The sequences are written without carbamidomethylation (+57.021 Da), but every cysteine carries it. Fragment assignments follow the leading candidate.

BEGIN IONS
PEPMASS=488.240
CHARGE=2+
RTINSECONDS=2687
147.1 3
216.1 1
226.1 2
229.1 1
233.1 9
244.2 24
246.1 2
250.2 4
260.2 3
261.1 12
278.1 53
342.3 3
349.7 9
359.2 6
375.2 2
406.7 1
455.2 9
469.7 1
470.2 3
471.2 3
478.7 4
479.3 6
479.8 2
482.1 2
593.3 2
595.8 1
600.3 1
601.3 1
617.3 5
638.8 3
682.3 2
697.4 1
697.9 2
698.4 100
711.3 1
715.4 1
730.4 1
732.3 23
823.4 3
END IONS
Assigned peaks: y1 at 147.1, y2 at 244.2, y3 at 359.2, y6 at 698.4, y6^2 at 349.7, b2 at 278.1, b5 at 617.3, b6 at 732.3, y2-18 at 226.1, y3-17 at 342.3, b2-18 at 260.2, b2-17 at 261.1, a2 at 250.2, precursor-18^2 at 479.3
Matches:
1. YNPLEDPK, very strong, 99%
Monoisotopic mass: 974.4709 Da; Cleavages seen: 4 of 7; Organism: Prymnesium parvum; Order taken from the database: Y1-N2, P3-E5

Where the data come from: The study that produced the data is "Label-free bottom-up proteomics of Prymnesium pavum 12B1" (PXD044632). Material from Prymnesium parvum was analysed. The sample was digested using trypsin. Mass spectrometer Orbitrap Fusion, fragmentation CID. Fragment m/z values are accurate only to about 0.5.